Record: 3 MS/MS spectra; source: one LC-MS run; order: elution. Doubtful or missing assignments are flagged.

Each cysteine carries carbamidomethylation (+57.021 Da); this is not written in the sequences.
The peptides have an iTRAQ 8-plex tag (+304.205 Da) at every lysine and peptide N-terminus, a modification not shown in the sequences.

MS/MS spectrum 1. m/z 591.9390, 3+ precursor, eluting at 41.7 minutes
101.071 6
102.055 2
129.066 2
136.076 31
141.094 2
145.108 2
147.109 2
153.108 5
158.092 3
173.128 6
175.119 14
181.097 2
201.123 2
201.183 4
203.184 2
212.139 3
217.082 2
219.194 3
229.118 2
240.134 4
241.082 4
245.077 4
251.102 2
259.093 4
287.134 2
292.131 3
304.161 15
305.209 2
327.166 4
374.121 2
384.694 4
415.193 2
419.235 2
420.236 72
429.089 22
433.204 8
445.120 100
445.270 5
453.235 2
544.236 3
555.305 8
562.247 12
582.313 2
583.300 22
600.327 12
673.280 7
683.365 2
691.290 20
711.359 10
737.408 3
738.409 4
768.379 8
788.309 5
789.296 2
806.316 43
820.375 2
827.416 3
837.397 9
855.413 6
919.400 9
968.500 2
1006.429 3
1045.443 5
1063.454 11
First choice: DYQGSLDEEEER
Estimated confidence: 0.99
Matched peaks: y1 +R (175.119), y2 +E (304.161), y3 +E (433.204), y4 +E (562.247), y5 +E (691.290), y6 +D (806.316), y7 +L (919.400), y8 +S (1006.429), y9 +G (1063.454), b1 +D (420.236), b2 +Y (583.300), b3 +Q (711.359), b4 +G (768.379), b5 +S (855.413), b6 +L (968.500), y1-NH3 (158.092), y2-NH3 (287.134), y3-H2O (415.193), y4-H2O (544.236), y5-H2O (673.280), y6-H2O (788.309), y6-NH3 (789.296), y9-H2O (1045.443), b5-H2O (837.397), a2 (555.305), a3 (683.365), a5 (827.416), internal SL-CO (173.128), internal SL (201.123), internal DE-CO (217.082), internal LD (229.118), internal EE-H2O (241.082), internal DE (245.077), internal EE (259.093), internal YQ (292.131), internal DEE (374.121), imm. Q (101.071), imm. E (102.055), imm. Y (136.076), tag ion (305.209)

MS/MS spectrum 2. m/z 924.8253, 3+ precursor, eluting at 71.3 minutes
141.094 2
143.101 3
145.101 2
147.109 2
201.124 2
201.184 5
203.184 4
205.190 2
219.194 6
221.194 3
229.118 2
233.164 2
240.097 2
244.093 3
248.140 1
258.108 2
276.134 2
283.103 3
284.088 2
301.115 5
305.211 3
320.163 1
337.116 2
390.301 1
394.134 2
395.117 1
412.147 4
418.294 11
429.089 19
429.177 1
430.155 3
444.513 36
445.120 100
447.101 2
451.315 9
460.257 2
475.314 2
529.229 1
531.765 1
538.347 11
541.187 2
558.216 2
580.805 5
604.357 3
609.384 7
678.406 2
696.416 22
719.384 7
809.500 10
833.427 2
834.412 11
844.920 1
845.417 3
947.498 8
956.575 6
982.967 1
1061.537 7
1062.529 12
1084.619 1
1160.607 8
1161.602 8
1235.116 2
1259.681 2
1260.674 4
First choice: LGEDN(deam)INVVEGNEQFISASK
Estimated confidence: 0.95
Matched peaks: y1 +K (451.315), y2 +S (538.347), y3 +A (609.384), y4 +S (696.416), y5 +I (809.500), y6 +F (956.575), y7 +Q (1084.619), b1 +L (418.294), b2 +G (475.314), b3 +E (604.357), b4 +D (719.384), b5 +N(deam) (834.412), b6 +I (947.498), b7 +N (1061.537), b8 +V (1160.607), b9 +V (1259.681), y4-H2O (678.406), a1 (390.301), internal EGN-H2O (283.103), internal EGN (301.115), internal GNEQ (429.177), internal EGNE (430.155), tag ion (305.211), b8 iso1 (1161.602)

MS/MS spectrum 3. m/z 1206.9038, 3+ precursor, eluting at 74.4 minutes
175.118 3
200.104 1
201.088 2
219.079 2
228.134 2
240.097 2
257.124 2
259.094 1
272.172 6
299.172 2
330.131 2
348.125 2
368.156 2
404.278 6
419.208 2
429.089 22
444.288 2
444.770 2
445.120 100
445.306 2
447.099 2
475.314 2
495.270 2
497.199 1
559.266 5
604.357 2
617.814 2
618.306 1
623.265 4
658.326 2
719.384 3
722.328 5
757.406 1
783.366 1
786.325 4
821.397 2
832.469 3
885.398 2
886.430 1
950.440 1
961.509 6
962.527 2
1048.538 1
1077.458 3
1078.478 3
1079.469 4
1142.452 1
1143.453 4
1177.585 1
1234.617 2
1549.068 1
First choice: VAEDLESEGLM(ox)AEEVQAVQQQEVYGMM(diox)PR
Estimated confidence: 0.45
Next best: VAEDLESEGLM(ox)AEEVQAVQQQEVYGM(diox)MPR (prob. 0.45)
Too few site-determining ions to place the modification firmly.
Matched peaks for the first candidate: y1 +R (175.118), y2 +P (272.172), y5 +GMM(diox) (623.265), y6 +Y (786.325), y7 +V (885.398), b1 +V (404.278), b2 +A (475.314), b3 +E (604.357), b4 +D (719.384), b5 +L (832.469), b6 +E (961.509), b7 +S (1048.538), b8 +E (1177.585), b9 +G (1234.617), b6 iso1 (962.527)

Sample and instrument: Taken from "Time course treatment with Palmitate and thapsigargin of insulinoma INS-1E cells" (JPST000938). The material is from Rattus rattus. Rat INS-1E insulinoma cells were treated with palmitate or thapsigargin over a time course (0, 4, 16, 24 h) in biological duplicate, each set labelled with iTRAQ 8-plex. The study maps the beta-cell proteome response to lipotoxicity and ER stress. Experimental condition: material: INS-1E insulinoma cells; strain: INS-1E. Enzyme: trypsin. Peptides were fragmented with HCD and the spectra were recorded on LTQ Orbitrap Velos.